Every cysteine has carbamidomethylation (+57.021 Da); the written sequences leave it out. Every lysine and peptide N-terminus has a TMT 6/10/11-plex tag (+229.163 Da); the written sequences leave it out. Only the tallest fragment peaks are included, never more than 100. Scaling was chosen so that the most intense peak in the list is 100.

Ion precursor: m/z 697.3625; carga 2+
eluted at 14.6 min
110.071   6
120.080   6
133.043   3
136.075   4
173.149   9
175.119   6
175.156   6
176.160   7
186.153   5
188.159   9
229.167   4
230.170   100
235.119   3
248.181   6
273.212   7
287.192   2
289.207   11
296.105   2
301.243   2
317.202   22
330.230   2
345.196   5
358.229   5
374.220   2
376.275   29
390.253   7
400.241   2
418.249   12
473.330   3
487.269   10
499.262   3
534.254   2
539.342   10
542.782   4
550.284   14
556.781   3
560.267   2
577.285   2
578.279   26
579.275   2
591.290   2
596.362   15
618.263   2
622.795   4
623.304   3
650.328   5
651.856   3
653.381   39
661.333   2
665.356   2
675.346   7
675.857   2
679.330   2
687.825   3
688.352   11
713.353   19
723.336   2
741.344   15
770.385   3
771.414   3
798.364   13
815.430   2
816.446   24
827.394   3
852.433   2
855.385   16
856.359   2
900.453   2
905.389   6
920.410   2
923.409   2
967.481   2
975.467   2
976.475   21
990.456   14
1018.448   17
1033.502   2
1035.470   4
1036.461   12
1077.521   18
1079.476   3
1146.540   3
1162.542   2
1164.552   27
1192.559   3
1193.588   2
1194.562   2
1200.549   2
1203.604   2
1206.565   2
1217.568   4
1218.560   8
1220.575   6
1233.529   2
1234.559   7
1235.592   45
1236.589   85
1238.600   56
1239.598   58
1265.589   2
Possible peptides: {"STCYGGYK": "99%"}
Modified residues: only the fixed ones; Matched intensity: 47%; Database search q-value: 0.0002
Explained peaks: 376.275 y1, 539.342 y2, 596.362 y3, 653.381 y4, 816.446 y5, 976.475 y6, 1077.521 y7, 317.202 b1, 418.249 b2, 578.279 b3, 741.344 b4, 798.364 b5, 855.385 b6, 1018.448 b7, 400.241 b2-H2O, 560.267 b3-H2O, 723.336 b4-H2O, 289.207 a1, 390.253 a2, 550.284 a3, 713.353 a4, 827.394 a6, 990.456 a7, 688.352 precursor-H2O²⁺, 133.043 immonium C(cam), 136.075 immonium Y, 230.170 whole tag

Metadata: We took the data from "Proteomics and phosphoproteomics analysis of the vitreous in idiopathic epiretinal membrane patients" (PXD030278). Taxonomy: Homo sapiens. Experimental condition: material: vitreous humor. Digestion was done with trypsin. Fragment spectra were generated by HCD and measured on Orbitrap Exploris 480.